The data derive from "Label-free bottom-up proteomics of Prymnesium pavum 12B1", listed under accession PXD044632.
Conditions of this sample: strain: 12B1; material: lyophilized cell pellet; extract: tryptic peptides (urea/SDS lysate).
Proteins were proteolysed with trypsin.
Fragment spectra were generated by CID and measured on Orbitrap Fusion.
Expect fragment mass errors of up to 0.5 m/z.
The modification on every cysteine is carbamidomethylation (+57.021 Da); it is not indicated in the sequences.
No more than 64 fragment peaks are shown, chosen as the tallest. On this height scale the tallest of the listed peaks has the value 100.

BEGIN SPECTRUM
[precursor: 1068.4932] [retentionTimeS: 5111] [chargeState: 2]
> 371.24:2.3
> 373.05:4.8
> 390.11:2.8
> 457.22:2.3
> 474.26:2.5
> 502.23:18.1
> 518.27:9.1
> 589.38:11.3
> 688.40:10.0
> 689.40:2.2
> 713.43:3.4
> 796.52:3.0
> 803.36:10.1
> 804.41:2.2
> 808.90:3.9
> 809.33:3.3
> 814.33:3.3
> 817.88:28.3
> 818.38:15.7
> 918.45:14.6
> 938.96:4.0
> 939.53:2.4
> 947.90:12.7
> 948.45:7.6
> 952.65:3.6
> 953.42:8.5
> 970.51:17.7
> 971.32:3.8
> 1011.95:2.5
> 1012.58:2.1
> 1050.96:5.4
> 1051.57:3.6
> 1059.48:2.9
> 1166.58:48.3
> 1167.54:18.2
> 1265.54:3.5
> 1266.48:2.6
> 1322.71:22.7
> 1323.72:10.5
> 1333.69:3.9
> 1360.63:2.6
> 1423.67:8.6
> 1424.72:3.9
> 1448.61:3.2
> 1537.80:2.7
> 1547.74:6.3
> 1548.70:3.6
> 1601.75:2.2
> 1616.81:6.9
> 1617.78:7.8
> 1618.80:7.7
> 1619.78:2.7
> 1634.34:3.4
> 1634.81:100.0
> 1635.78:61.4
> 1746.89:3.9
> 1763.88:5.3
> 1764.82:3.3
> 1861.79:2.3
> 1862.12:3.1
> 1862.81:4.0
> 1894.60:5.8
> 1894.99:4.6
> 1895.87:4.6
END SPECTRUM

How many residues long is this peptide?
The peptide is 21 residues long.

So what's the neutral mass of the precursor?
2134.972 Da, found by subtracting 1.00728 from the m/z and multiplying the difference by 2.

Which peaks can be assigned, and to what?
390.11 y4 | 518.27 y6 +GA | 589.38 y7 +A | 688.40 y8 +V | 803.36 y9 +D | 918.45 y10 +D | 1166.58 y12 +TF | 1265.54 y13 +V | 1322.71 y14 +G | 1423.67 y15 +T | 1537.80 y16 +N | 1634.81 y17 +P | 817.88 y17²⁺ | 1763.88 y18 +E | 1894.99 y19 +M | 947.90 y19²⁺ | 1011.95 y20²⁺ +Q | 502.23 b4 | 713.43 b6 +PN | 814.33 b7 +T | 970.51 b9 +GV | 1333.69 b12 +TFD | 1448.61 b13 +D | 1547.74 b14 +V | 1618.80 b15 +A | 1861.79 b18 +GAD | 1616.81 y17-H2O | 1617.78 y17-NH3 | 808.90 y17-H2O²⁺ | 938.96 y19-H2O²⁺ | 796.52 b7-H2O | 953.42 b9-NH3 | 1601.75 b15-NH3 | 474.26 a4 | 689.40 y8 M+1 | 804.41 y9 M+1 | 971.32 b9 M+1 | 1167.54 y12 M+1 | 1266.48 y13 M+1 | 1323.72 y14 M+1 | 1424.72 y15 M+1 | 1548.70 b14 M+1 | 1619.78 b15 M+1 | 1635.78 y17 M+1 | 1764.82 y18 M+1 | 1895.87 y19 M+1

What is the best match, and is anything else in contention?
IQMEPNTGVTFDDVAGADGAK
Reliability: almost certain
Not ruled out: none close